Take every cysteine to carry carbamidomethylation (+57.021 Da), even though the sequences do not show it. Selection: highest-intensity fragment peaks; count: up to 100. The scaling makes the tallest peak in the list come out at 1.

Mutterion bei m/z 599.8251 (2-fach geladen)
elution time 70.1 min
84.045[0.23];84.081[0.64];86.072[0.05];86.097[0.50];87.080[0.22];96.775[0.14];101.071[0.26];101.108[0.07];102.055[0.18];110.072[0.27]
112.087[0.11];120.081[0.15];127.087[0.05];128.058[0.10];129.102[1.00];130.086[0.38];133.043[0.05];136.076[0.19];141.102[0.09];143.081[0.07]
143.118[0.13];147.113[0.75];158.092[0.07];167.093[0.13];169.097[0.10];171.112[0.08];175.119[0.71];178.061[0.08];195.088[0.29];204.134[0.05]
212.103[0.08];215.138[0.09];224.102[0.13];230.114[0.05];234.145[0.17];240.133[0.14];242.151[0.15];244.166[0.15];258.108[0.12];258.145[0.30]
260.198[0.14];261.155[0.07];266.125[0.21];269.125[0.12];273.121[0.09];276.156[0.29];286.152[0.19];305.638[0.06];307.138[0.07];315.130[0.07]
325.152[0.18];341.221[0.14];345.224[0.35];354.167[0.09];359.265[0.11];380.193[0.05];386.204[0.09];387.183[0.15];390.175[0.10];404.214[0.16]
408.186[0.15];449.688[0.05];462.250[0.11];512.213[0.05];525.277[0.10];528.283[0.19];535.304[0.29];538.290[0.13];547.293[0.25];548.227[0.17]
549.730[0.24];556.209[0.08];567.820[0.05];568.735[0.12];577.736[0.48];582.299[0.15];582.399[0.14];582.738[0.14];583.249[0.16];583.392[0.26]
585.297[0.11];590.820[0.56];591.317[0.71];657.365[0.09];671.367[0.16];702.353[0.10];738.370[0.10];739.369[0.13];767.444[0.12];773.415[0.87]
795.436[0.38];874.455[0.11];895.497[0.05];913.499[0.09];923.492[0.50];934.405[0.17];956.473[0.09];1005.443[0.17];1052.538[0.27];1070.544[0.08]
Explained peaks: y1 = 147.113 | y2 = 276.156 | y3 = 404.214 | y6 = 671.367 | y8 = 913.499 | y9^2 = 535.304 | b2 = 286.152 | b4 = 528.283 | b5 = 585.297 | b7 = 795.436 | b8 = 923.492 | b8^2 = 462.250 | b9 = 1052.538 | y1-18 = 129.102 | y1-17 = 130.086 | y2-18 = 258.145 | y3-18 = 386.204 | y3-17 = 387.183 | y8-18 = 895.497 | b2-17 = 269.125 | a1 = 102.055 | a7 = 767.444 | parent-18^2 = 590.820 | parent-17^2 = 591.317 | imm(E-18) = 84.045 | imm(K-17) = 84.081 | imm(L/I) = 86.097 | imm(Q) = 101.071 | imm(K) = 101.108 | imm(R-17) = 112.087
Peptide call: ERLEGPLQEK
Certainty: 99%
Modified residues: none; Chemical formula: C51H87N15O18; Monoisotopic mass: 1197.6354 Da; Precursor error: +0.2 ppm; Bonds covered: 7 of 9

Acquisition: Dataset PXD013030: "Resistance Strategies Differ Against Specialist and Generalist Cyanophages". The sample: organism: Synechococcus; treatment: cyanophage infection. Digestion was done with trypsin. Mass spectrometer: Q Exactive. Fragmentation method: HCD.